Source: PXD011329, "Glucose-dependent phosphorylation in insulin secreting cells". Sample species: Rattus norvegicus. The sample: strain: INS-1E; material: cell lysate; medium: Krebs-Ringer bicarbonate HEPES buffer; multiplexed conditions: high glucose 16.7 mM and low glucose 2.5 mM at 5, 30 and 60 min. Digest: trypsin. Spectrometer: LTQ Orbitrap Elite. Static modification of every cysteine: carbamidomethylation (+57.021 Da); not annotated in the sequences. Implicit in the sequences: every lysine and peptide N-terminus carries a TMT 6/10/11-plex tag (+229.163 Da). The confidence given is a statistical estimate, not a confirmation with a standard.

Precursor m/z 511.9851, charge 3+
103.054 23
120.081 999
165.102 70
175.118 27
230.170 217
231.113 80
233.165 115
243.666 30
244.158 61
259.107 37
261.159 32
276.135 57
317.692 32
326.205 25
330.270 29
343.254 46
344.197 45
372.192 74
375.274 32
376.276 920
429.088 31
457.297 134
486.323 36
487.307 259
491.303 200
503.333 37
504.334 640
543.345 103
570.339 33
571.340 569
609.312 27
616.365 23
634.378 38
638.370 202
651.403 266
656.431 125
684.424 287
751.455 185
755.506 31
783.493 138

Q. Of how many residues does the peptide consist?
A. It contains 9 residues.

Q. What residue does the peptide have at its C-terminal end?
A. Lysine [K].

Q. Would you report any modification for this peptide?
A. No, nothing to report.

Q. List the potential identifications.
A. LNNLVLFDK (prob. 99%)

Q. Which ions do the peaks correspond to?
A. 120.08 [immonium F], 230.17 [tag ion], 233.17 [int(LF-CO)], 261.16 [int(LF)], 343.25 [b1], 376.28 [y1], 457.30 [b2], 491.30 [y2], 543.35 [a3], 571.34 [b3], 638.37 [y3], 656.43 [a4], 684.42 [b4], 751.46 [y4], 783.49 [b5]

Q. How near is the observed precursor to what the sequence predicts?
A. The calculated m/z is 511.9850, so the error is +0.2 ppm.